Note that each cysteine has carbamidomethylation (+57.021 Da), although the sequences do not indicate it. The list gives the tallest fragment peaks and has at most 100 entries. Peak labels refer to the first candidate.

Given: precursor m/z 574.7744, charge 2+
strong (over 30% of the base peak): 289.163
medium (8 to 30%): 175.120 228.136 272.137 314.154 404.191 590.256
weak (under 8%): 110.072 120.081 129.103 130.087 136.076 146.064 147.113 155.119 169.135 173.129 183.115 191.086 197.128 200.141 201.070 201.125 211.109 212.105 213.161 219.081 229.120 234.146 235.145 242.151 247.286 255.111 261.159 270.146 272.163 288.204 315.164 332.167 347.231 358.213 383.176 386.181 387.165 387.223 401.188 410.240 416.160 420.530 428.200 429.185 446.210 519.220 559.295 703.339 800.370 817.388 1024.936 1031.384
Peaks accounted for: 175.120: y1 +R, 289.163: y2 +N, 404.191: y3 +N(+0.98), 519.220: y4 +D, 590.256: y5 +A, 703.339: y6 +I, 817.388: y7 +N, 219.081: b2 +MS, 332.167: b3 +L, 446.210: b4 +N, 559.295: b5 +I, 272.137: y2-NH3, 386.181: y3-H2O, 387.165: y3-NH3, 201.070: b2-H2O, 314.154: b3-H2O, 428.200: b4-H2O, 429.185: b4-NH3, 191.086: a2, 173.129: internal-SL-CO, 183.115: internal-SL-H2O, 200.141: internal-LN-CO, 201.125: internal-SL, 228.136: internal-LN
Candidate sequences:
1. MSLNIADN(+0.98)NR, probability 95%
Modifications: deamidation on N8
Monoisotopic mass: 1147.5292 Da
Precursor mass error: +4.4 ppm
Bonds covered: 8 of 9
Protein: E3 ubiquitin-protein ligase AMFR (AMFR, Q9UKV5)
Location: 380-389
Residues the ladder does not order: M1-S2

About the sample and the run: The analysed material came from Homo sapiens. Proteins were cut into peptides with trypsin. Fragmentation = HCD.